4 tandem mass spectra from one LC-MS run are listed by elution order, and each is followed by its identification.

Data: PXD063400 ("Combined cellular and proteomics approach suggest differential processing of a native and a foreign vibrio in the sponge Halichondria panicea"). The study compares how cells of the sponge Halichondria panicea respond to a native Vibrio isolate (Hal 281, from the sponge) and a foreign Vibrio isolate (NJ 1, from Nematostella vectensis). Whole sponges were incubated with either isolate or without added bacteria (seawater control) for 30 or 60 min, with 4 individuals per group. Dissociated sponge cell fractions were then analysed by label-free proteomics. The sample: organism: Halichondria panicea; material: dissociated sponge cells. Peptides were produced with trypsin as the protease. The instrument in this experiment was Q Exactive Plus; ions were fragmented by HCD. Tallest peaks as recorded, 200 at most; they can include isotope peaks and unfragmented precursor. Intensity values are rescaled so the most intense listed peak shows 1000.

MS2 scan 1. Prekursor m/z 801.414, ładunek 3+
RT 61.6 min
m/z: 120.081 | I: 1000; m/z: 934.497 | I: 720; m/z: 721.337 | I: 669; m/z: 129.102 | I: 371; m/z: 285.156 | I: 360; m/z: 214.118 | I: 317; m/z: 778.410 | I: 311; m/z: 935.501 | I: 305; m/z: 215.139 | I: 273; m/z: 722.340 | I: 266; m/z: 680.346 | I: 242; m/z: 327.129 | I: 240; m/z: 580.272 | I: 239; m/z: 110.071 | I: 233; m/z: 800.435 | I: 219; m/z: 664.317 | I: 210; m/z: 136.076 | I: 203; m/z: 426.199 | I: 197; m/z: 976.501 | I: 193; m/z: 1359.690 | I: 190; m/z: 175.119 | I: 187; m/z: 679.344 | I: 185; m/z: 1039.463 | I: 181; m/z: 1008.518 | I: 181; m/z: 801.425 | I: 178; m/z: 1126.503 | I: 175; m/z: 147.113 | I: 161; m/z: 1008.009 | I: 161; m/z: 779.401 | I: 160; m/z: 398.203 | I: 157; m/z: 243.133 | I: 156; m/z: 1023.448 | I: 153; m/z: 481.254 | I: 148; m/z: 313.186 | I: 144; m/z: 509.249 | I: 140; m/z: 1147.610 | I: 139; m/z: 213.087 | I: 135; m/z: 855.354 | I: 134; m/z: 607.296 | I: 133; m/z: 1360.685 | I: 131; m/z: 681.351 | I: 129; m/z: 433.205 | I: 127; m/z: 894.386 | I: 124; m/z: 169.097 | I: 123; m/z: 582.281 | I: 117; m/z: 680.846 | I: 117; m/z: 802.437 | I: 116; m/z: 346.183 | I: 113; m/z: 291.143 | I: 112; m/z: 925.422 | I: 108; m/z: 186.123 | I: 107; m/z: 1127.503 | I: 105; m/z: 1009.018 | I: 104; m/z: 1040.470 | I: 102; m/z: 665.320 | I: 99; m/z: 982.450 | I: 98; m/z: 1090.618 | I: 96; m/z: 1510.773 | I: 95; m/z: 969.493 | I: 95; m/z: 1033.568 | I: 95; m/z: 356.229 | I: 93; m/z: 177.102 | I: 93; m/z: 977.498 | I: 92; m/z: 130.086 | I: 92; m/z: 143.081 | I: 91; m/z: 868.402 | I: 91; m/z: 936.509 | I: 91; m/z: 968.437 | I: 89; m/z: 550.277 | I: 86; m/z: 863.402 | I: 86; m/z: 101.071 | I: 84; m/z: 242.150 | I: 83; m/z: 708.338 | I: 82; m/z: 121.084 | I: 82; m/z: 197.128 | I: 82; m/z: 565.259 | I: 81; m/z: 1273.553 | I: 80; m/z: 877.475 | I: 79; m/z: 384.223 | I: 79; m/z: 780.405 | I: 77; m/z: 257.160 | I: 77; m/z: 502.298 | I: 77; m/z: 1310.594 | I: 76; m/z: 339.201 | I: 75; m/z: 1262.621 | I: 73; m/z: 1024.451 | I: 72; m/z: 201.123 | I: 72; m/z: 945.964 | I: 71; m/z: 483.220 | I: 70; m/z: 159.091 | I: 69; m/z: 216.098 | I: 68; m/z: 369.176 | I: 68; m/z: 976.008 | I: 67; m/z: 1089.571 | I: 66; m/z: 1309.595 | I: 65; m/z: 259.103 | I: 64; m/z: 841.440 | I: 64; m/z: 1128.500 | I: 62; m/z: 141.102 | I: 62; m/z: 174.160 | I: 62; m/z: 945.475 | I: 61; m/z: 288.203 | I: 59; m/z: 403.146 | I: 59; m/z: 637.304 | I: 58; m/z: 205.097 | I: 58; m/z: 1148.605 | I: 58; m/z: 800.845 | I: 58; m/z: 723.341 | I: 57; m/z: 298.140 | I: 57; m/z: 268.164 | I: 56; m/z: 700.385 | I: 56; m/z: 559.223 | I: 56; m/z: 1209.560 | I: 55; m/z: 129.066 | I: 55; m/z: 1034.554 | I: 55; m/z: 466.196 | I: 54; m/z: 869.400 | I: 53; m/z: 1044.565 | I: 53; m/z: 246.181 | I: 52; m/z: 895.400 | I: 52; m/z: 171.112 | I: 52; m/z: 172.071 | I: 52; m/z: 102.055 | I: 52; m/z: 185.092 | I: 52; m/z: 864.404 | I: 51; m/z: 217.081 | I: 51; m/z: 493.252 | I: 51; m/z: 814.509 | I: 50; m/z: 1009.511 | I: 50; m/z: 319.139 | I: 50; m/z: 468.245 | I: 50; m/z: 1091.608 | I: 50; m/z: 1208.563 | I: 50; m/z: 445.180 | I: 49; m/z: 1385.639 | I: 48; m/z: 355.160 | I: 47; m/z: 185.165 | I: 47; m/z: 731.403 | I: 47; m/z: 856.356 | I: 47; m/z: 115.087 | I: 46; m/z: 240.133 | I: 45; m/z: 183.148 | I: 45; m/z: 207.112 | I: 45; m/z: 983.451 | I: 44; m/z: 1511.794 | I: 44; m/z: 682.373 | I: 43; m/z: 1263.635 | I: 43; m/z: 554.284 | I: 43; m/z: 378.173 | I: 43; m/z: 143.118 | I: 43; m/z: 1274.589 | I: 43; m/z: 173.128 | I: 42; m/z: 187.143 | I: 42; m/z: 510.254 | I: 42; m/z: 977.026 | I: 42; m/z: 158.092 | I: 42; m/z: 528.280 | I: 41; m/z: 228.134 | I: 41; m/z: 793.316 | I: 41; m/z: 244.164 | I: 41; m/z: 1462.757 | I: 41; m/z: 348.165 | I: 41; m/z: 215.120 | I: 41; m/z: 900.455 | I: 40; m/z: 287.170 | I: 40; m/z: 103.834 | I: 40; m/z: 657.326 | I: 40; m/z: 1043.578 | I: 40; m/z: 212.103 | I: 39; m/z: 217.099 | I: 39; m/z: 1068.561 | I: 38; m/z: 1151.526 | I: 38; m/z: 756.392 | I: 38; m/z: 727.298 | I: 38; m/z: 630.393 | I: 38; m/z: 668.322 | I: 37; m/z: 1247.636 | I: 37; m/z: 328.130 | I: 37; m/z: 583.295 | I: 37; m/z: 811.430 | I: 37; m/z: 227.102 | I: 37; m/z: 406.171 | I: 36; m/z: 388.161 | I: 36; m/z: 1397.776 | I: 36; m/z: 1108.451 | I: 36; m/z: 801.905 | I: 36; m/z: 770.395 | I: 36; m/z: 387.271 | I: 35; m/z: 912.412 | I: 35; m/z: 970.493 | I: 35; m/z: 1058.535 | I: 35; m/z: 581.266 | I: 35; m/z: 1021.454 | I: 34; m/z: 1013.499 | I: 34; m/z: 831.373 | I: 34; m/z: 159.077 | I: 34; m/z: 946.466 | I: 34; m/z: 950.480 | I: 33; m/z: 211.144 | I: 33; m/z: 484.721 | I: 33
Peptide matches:
- GLKGM[Oxidation]ALNLEPDNVGVVVFGNDK, very strong
Elemental formula: C105H172N28O34S; Peptide ends: one end was not made by the enzyme; Order not fixed by the main ion series: G1-L2, K3-G4, M5-E10, P11-D12, G20-D22
Peak annotations:
  120.081 imm(F)
  934.497 y9
  129.102 y1-H2O
  778.410 y7
  935.501 y9+i
  680.346 y13^2
  327.129 int(PDN)
  580.272 y5
  426.199 int(PDNV)
  1359.690 y13
  679.344 y6
  147.113 y1
  243.133 b5-H2O^2
  1147.610 y11
  1360.685 y13+i
  681.351 y13^2+2i
  433.205 y4
  680.846 y13^2+i
  1033.568 y10
  356.229 b4
  130.086 y1-NH3
  936.509 y9+2i
  121.084 imm(F)+i
  877.475 y8
  339.201 b4-NH3
  483.220 int(PDNVG)
  141.102 b3-H2O^2
  1148.605 y11+i
  171.112 b2
  102.055 imm(E)
  319.139 int(FGN)
  143.118 a2
  328.130 int(PDN)+i

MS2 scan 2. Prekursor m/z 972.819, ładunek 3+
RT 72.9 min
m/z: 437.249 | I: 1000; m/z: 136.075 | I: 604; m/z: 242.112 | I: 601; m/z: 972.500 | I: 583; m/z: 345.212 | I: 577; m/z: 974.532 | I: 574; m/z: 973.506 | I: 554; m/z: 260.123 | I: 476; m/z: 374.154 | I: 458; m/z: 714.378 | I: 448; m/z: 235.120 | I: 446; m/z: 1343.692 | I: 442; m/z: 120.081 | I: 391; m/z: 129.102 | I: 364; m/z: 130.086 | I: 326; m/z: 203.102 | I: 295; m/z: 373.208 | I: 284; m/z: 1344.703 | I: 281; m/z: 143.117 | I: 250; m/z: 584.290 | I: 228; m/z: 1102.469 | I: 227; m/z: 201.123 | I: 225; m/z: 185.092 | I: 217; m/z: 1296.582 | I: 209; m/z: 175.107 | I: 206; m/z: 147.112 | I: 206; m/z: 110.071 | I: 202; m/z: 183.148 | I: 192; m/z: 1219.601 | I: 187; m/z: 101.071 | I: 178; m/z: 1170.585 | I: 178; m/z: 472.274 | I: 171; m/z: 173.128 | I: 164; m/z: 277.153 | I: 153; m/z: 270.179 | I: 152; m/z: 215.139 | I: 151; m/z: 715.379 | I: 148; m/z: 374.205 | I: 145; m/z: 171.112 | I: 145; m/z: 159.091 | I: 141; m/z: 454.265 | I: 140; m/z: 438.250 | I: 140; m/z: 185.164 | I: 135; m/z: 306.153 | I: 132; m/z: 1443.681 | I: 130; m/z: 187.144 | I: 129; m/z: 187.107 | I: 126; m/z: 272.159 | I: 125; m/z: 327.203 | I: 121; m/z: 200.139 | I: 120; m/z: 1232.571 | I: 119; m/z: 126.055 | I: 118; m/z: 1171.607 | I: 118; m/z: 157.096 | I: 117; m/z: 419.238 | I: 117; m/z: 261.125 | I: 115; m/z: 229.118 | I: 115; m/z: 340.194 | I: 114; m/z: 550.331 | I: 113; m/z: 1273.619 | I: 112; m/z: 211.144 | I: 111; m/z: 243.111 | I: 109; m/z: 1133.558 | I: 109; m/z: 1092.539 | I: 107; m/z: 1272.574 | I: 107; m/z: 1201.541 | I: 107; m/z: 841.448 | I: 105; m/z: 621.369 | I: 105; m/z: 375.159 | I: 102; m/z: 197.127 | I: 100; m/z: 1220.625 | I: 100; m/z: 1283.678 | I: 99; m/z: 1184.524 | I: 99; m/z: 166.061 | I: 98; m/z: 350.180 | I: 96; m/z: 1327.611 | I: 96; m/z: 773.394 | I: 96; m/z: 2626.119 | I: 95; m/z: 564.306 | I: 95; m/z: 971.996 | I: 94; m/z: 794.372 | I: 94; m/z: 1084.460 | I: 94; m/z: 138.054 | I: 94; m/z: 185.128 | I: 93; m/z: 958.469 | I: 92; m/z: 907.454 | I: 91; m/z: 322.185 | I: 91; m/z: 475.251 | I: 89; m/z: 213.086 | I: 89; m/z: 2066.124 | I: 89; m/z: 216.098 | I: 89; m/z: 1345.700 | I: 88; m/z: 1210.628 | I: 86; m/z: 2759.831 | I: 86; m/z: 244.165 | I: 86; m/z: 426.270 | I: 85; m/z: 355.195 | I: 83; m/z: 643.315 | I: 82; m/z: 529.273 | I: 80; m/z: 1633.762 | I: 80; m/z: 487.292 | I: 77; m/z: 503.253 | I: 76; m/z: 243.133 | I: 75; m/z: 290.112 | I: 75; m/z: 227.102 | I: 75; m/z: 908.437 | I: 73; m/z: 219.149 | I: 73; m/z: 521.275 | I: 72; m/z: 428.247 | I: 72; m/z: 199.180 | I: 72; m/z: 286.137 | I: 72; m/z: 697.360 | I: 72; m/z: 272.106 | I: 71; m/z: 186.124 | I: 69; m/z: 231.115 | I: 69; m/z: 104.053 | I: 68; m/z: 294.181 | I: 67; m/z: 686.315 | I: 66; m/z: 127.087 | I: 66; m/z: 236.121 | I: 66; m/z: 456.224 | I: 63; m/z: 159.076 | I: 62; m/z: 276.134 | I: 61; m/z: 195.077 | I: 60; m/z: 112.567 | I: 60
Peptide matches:
- TTGIVM[Oxidation]DSGDGVSHTVPIYEGYALPHAI, strong
Elemental formula: C129H198N32O43S; Peptide ends: one end was not made by the enzyme; Order not fixed by the main ion series: M6-V16, P17-I18, Y19-E20, G21-Y22, H26-I28
Peak annotations:
  437.249 y4
  136.075 imm(Y)
  242.112 b3-H2O
  345.212 a4
  260.123 b3
  1343.692 y12
  203.102 b2
  373.208 b4
  1344.703 y12+i
  185.092 b2-H2O
  175.107 a2
  110.071 imm(H)
  472.274 b5
  270.179 int(GIV)
  374.205 int(PIY)
  454.265 b5-H2O
  438.250 y4+i
  306.153 int(PHA)
  272.159 int(TGI)
  419.238 y4-H2O
  261.125 b3+i
  340.194 y3
  550.331 y5
  1133.558 y10
  841.448 y8
  621.369 y6
  185.128 y2-H2O
  322.185 y3-H2O
  1345.700 y12+2i
  355.195 b4-H2O
  104.053 imm(M)

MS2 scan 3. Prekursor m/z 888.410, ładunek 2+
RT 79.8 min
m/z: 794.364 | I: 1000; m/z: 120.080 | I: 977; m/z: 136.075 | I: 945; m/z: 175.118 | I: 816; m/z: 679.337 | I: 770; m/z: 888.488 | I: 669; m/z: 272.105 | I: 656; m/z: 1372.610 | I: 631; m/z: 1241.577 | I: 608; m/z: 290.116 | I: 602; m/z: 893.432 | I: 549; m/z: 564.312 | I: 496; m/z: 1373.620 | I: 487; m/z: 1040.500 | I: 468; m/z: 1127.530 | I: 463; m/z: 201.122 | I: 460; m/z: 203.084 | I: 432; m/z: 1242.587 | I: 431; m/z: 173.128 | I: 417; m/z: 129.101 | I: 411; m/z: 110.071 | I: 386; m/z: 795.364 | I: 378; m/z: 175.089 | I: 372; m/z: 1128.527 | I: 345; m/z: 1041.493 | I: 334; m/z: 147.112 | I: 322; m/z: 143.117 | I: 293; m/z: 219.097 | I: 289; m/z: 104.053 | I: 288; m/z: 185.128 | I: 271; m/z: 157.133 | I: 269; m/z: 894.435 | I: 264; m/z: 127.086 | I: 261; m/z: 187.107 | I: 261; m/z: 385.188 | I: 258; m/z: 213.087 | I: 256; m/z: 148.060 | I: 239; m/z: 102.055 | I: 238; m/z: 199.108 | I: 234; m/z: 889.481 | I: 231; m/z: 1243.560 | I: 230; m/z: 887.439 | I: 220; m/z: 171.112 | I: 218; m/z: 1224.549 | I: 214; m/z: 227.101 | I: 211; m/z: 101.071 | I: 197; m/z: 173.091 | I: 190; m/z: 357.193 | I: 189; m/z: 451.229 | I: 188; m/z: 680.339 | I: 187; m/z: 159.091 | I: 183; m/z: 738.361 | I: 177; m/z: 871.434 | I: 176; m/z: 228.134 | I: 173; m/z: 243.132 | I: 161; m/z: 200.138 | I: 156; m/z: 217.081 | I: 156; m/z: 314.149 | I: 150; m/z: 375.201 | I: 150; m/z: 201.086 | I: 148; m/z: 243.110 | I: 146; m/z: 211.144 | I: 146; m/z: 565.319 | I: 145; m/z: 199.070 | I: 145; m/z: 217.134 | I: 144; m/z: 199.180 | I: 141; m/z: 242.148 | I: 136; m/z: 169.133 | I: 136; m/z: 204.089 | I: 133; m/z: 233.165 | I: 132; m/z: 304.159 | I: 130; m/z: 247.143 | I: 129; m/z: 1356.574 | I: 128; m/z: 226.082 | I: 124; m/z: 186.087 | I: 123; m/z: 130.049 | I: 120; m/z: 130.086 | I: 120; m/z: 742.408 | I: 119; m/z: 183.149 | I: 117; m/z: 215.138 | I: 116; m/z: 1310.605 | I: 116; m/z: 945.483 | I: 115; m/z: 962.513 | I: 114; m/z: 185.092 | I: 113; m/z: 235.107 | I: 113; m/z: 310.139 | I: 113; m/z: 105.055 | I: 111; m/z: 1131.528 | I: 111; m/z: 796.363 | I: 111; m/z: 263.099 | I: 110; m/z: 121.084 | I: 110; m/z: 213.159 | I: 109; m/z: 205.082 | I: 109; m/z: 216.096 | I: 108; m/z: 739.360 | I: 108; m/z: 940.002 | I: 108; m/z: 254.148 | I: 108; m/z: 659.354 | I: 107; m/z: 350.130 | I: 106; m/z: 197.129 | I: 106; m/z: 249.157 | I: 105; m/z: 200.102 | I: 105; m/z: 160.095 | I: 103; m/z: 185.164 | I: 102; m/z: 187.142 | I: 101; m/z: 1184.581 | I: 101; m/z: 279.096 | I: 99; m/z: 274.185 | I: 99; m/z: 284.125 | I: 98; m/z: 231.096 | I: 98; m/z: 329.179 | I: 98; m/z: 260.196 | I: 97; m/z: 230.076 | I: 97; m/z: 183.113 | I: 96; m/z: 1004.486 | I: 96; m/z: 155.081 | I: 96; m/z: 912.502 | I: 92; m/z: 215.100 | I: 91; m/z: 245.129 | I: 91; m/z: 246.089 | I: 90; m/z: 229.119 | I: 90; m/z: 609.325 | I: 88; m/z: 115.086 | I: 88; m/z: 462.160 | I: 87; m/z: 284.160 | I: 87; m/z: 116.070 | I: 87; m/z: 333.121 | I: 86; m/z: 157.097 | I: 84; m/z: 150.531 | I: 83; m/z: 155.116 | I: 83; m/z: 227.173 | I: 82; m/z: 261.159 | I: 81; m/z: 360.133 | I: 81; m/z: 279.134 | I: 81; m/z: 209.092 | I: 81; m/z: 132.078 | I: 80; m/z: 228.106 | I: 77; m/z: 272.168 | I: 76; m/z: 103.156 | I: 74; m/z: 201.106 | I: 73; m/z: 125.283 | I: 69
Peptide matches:
- AMSIMNSFVN[Deamidated]DIFER with an M+1 precursor, strong
Elemental formula: C77H119N19O25S2; Order not fixed by the main ion series: A1-M2
Peak annotations:
  794.364 y6
  120.080 imm(F)
  175.118 y1
  679.337 y5
  272.105 b3-H2O
  1372.610 y11
  1241.577 y10
  290.116 b3
  893.432 y7
  564.312 y4
  1373.620 y11+i
  1040.500 y8
  1127.530 y9
  201.122 int(SI)
  203.084 b2
  1242.587 y10+i
  173.128 int(SI-CO)
  795.364 y6+i
  175.089 a2
  1128.527 y9+i
  104.053 imm(M)
  894.435 y7+i
  187.107 int(VN[Deamidated]-CO)
  385.188 b4-H2O
  102.055 imm(E)
  1224.549 y10-NH3
  451.229 y3
  680.339 y5+i
  565.319 y4+i
  217.134 int(IM-CO)
  204.089 b2+i
  233.165 int(IF-CO)
  304.159 y2
  247.143 int(FV)
  235.107 int(SF)
  796.363 y6+2i
  121.084 imm(F)+i
  183.113 int(SI-H2O)
  215.100 int(VN[Deamidated])
  245.129 int(IM)
  246.089 int(MN)
  229.119 int(DI)
  333.121 int(MNS)
  261.159 int(IF)

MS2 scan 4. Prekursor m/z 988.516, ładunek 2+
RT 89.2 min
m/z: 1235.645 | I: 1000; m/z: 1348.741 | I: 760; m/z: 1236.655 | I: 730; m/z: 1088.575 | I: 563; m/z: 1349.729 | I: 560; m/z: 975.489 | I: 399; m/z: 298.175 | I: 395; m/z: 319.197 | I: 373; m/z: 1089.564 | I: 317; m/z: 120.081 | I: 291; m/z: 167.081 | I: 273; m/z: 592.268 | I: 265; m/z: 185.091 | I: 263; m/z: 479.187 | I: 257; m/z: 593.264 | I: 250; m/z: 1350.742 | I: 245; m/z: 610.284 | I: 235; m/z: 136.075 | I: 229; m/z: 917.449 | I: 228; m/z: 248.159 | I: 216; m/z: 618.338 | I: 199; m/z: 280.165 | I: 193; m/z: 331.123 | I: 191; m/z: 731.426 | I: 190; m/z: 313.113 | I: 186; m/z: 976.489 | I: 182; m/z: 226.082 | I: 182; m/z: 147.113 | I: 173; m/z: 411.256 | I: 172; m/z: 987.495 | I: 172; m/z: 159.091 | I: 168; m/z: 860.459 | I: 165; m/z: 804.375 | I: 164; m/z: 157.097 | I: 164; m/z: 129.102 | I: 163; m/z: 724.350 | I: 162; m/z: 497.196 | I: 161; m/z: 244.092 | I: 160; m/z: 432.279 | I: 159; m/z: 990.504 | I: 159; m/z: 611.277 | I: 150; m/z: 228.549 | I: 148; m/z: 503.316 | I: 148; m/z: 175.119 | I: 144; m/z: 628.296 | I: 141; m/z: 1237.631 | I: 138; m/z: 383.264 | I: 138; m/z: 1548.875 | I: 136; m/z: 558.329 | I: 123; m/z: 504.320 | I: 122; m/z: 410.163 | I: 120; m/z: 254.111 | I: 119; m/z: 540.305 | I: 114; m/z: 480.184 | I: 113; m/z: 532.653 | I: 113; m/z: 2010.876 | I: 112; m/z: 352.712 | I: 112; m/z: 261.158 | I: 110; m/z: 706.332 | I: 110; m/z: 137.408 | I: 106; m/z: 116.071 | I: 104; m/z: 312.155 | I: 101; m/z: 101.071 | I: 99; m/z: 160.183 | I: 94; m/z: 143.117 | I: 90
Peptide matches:
- Q[Deamidated]NSPSIIFIDEIDAIATK, strong
- QN[Deamidated]SPSIIFIDEIDAIATK, very weak
The peaks do not settle the modification site.
Elemental formula: C88H142N20O31; Order not fixed by the main ion series: Q1-N2, P4-I6
Peak annotations under the best match:
  1235.645 y11
  1348.741 y12
  1236.655 y11+i
  1088.575 y10
  975.489 y9
  298.175 int(PSI)
  319.197 y3
  120.081 imm(F)
  167.081 int(SP-H2O)
  185.091 int(SP)
  610.284 b6-H2O
  248.159 y2
  618.338 y6
  280.165 int(PSI-H2O)
  331.123 b3
  731.426 y7
  313.113 b3-H2O
  976.489 y9+i
  226.082 b2-H2O
  147.113 y1
  411.256 int(PSII)
  860.459 y8
  157.097 int(SP-CO)
  129.102 y1-H2O
  724.350 b7-NH3
  497.196 b5-H2O
  244.092 b2
  432.279 y4
  503.316 y5
  628.296 b6
  558.329 int(PSIIF)
  410.163 b4-H2O
  261.158 int(IF)